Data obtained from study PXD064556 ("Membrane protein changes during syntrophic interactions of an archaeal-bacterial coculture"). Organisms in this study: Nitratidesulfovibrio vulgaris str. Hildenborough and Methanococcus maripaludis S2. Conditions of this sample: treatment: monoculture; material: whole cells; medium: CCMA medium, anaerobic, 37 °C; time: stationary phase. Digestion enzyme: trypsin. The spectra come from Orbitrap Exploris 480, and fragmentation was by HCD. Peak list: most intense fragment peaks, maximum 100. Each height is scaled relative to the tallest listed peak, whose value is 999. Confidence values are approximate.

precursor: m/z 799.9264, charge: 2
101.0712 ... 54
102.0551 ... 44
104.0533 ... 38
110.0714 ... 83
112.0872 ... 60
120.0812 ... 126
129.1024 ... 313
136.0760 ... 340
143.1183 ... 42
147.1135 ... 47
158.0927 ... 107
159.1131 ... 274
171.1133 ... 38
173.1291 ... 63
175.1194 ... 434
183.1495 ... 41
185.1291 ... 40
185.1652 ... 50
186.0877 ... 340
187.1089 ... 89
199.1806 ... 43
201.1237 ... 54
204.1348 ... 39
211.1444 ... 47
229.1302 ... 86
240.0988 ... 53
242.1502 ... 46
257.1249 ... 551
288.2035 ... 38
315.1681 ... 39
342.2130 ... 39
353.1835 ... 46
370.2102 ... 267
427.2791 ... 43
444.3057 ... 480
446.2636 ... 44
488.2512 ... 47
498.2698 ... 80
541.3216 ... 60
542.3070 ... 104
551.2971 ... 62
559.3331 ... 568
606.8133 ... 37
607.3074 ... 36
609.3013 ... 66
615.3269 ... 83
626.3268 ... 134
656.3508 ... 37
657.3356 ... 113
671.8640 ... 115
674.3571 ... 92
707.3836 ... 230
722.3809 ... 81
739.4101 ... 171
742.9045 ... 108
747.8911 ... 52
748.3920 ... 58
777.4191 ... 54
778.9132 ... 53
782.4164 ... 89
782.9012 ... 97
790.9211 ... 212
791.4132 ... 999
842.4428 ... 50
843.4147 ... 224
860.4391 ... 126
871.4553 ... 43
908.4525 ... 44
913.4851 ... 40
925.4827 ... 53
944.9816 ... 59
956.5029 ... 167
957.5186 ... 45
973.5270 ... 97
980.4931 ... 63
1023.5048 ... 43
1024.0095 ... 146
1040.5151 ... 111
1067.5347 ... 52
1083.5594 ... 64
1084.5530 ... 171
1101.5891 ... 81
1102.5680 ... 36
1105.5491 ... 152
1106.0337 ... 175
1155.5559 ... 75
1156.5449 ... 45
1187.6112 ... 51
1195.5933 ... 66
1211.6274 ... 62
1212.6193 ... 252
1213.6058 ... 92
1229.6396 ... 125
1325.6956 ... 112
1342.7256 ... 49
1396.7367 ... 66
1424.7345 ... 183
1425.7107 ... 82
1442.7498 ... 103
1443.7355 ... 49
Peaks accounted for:
ion	m/z
y1 +R	175.1194
y3 +IR	444.3057
y4 +D	559.3331
y5 +D	674.3571
y6 +W	860.4391
y7 +L	973.5270
y8 +Q	1101.5891
y8(2+)	551.2971
y9 +Q	1229.6396
y9(2+)	615.3269
y10 +I	1342.7256
y10(2+)	671.8640
y11(2+) +A	707.3836
y12(2+) +A	742.9045
b2 +NA	186.0877
b3 +A	257.1249
b4 +I	370.2102
b5 +Q	498.2698
b6 +Q	626.3268
b7 +L	739.4101
b8 +W	925.4827
b9 +D	1040.5151
b10 +D	1155.5559
b12 +IR	1424.7345
y3-17	427.2791
y4-18	541.3216
y4-17	542.3070
y5-18	656.3508
y5-17	657.3356
y6-17	843.4147
y7-17	956.5029
y8-18	1083.5594
y8-17	1084.5530
y9-18	1211.6274
y9-17	1212.6193
y9-17(2+)	606.8133
y10-17	1325.6956
y11-17	1396.7367
b3-17	240.0988
b4-17	353.1835
b6-17	609.3013
b7-17	722.3809
b8-17	908.4525
b9-17	1023.5048
a2	158.0927
a3	229.1302
a4	342.2130
precursor-18(2+)	790.9211
precursor-17(2+)	791.4132
int AI	185.1291
int IQ	242.1502
immonium Q	101.0712
immonium R-17	112.0872
What it could be:
- NAAIQQLWDDIRR (0.99)
Elemental formula: C69H111N23O21
Theoretical neutral mass: 1597.8325 Da
Error: +3.6 ppm
Taxon: Methanococcus maripaludis
Specificity: one end was not made by the enzyme